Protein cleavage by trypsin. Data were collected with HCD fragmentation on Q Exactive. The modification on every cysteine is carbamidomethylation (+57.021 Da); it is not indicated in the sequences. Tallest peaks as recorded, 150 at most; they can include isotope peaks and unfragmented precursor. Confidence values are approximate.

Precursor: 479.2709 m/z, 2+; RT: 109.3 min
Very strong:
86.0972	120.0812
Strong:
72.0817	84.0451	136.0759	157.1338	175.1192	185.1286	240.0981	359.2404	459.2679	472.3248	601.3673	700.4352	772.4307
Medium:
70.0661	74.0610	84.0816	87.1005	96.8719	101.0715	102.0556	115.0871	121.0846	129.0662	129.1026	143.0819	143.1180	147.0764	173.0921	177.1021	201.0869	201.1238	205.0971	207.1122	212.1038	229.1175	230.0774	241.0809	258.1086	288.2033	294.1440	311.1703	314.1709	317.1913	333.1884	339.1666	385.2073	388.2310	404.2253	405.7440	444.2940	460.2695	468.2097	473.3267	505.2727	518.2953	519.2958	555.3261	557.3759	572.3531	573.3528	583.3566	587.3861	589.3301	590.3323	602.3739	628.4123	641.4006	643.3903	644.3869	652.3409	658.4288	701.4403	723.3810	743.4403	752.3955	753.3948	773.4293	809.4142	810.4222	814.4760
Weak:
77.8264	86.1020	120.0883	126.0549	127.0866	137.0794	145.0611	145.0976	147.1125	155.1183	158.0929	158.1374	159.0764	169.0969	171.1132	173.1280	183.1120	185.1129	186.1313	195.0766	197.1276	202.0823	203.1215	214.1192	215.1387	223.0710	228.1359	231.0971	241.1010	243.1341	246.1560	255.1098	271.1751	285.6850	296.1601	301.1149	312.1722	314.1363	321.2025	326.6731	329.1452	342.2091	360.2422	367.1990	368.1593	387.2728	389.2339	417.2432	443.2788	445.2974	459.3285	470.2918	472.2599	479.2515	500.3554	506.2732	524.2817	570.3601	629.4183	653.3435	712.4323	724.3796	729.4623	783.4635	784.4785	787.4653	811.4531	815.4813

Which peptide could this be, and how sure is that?
EQVELALR
Est. probability: 99%

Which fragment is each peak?
86.0972 imm. L/I; 72.0817 imm. V; 700.4352 y6; 601.3673 y5; 240.0981 b2-18; 472.3248 y4; 175.1192 y1; 359.2404 y3; 84.0451 imm. E-18; 288.2033 y2; 258.1086 b2; 102.0556 a1; 339.1666 b3-18; 701.4403 y6 iso1; 314.1709 int ELA; 101.0715 imm. Q; 602.3739 y5 iso1; 583.3566 y5-18; 473.3267 y4 iso1; 87.1005 imm. L/I iso1; 468.2097 b4-18; 405.7440 y7-18(2+); 241.0809 b2-17; 158.0929 y1-17; 296.1601 int ELA-18; 241.1010 b2-18 iso1; 271.1751 y2-17; 360.2422 y3 iso1

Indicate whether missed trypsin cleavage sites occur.
Missed cleavages: none.

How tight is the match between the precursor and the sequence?
The calculated m/z is 479.2718, so the error is -1.9 ppm.

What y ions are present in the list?
y1, y2, y3, y4, y5 and y6.

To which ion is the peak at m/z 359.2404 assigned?
m/z 359.2404, ion y3, the last 3 residues (ALR), charge 1+.